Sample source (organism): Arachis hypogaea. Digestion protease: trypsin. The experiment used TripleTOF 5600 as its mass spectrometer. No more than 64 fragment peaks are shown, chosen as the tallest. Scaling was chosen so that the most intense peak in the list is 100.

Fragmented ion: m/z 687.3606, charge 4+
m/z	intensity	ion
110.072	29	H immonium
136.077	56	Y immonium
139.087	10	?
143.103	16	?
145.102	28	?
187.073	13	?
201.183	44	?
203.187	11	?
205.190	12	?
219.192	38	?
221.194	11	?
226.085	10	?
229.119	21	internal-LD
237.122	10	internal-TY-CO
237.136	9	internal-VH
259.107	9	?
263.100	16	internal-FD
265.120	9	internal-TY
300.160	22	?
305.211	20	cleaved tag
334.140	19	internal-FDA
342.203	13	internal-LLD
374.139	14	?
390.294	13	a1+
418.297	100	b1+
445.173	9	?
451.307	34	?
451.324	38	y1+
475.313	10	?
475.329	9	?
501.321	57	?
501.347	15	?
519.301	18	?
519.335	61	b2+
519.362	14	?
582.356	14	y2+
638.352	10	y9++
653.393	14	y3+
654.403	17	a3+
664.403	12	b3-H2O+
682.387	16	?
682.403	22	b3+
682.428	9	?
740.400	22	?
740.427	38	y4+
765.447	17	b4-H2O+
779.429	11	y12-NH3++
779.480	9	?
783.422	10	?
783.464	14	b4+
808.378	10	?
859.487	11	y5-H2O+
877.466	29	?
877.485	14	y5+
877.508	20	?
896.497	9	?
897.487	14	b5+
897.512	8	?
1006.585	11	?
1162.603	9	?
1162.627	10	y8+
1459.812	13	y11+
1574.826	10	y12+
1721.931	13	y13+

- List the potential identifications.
  (+304.21)-LTYTNQFDALLDAVHSAMK(+304.21), 99%

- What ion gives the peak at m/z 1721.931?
  The ion y13+ accounts for m/z 1721.931: the last 13 residues (FDALLDAVHSAMK), charge 1+.

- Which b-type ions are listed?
  b1, b2, b3, b4 and b5.

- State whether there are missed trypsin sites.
  No, none.